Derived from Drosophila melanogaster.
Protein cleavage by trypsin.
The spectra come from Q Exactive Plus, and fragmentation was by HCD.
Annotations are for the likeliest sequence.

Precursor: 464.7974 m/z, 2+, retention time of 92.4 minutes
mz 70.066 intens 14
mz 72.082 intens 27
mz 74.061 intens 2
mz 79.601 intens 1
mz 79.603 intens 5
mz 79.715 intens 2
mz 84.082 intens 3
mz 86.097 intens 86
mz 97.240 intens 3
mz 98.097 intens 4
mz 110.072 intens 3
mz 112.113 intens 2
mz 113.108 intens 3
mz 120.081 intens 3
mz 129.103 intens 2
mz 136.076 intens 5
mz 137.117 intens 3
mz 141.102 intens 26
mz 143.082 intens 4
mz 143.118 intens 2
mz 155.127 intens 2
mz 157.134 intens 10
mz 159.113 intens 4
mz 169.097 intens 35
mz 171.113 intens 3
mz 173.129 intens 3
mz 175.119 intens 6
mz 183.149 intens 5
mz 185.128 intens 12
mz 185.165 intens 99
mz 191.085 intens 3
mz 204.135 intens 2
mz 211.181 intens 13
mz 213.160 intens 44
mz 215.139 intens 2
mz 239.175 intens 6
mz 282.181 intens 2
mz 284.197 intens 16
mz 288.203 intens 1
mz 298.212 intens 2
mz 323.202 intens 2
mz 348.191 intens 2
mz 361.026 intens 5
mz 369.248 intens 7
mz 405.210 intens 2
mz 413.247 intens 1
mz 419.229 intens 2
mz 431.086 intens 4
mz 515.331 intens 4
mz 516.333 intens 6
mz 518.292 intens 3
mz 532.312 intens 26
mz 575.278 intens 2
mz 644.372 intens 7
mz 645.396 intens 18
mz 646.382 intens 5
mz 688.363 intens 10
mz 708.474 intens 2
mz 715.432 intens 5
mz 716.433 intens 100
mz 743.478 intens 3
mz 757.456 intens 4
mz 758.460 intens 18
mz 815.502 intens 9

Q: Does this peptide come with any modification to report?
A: Yes, the following: a heavy SILAC label on R8.

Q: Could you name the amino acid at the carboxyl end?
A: Residue: arginine (R).

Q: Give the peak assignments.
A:
185.128 y1+
298.212 y2+
369.248 y3+
532.312 y4+
645.396 y5+
323.202 y5++
716.433 y6+
815.502 y7+
213.160 b2+
284.197 b3+
185.165 a2+
143.118 int(VA-CO)
171.113 int(VA)
348.191 int(ALY)
419.229 int(ALYA)
72.082 V immonium
86.097 L/I immonium
136.076 Y immonium

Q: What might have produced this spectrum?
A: LVALYALR[Label:13C(6)15N(4)] - 99%

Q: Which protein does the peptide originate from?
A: Vacuolar protein sorting-associated protein 45 (Vps45, Q9VHB5), residues 390 to 397.

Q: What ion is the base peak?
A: Identity of m/z 716.433: y6+ - the last 6 residues (ALYALR), charge 1+.

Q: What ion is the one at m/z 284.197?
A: The signal at m/z 284.197 is annotated b3+: the first 3 residues (LVA), charge 1+.

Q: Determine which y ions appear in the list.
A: y1, y2, y3, y4, y5, y6 and y7.